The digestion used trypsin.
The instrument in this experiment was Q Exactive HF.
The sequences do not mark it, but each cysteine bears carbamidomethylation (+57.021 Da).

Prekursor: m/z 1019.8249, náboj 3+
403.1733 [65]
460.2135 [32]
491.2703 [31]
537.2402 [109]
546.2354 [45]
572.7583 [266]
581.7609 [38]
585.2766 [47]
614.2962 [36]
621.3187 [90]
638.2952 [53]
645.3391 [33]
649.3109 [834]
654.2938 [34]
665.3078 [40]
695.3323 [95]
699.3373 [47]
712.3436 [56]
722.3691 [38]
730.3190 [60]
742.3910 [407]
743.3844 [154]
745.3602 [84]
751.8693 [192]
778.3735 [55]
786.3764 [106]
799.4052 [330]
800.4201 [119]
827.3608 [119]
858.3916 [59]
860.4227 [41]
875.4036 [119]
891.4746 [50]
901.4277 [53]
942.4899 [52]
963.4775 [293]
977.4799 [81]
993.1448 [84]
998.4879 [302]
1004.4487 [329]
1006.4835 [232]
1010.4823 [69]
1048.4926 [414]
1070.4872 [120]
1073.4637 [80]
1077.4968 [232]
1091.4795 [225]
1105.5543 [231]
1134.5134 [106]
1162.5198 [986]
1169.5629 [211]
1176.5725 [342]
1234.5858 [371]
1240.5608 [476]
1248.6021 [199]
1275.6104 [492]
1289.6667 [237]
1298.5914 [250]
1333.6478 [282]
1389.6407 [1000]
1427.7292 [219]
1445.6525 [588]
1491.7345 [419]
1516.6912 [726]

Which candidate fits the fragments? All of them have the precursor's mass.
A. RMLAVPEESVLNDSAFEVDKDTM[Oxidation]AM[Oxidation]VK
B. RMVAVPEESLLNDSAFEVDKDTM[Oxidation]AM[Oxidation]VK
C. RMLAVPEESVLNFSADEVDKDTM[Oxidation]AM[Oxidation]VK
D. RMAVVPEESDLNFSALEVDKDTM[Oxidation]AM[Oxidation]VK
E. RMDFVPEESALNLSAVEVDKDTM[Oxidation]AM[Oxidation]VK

Best fit: E
Count of matched b and y ions: 8 for A, 8 for B, 6 for C, 7 for D and 21 for E.

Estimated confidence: 0.99
Peak identities:
712.3436 → y(6)
827.3608 → y(7)
1070.4872 → y(9)
1169.5629 → y(10)
585.2766 → y(10) 2+
1298.5914 → y(11)
699.3373 → y(12) 2+
778.3735 → y(14) 2+
403.1733 → b(3)
649.3109 → b(5)
875.4036 → b(7)
1004.4487 → b(8)
1091.4795 → b(9)
546.2354 → b(9) 2+
1162.5198 → b(10)
581.7609 → b(10) 2+
1275.6104 → b(11)
638.2952 → b(11) 2+
1389.6407 → b(12)
695.3323 → b(12) 2+
751.8693 → b(13) 2+
1006.4835 → y(9)-CH4SO
1105.5543 → y(10)-CH4SO
1491.7345 → y(14)-CH4SO
858.3916 → b(7)-NH3
1073.4637 → b(9)-H2O
537.2402 → b(9)-H2O 2+
572.7583 → b(10)-H2O 2+
786.3764 → b(14)-H2O 2+
621.3187 → a(5)
998.4879 → prec-CH4SO 3+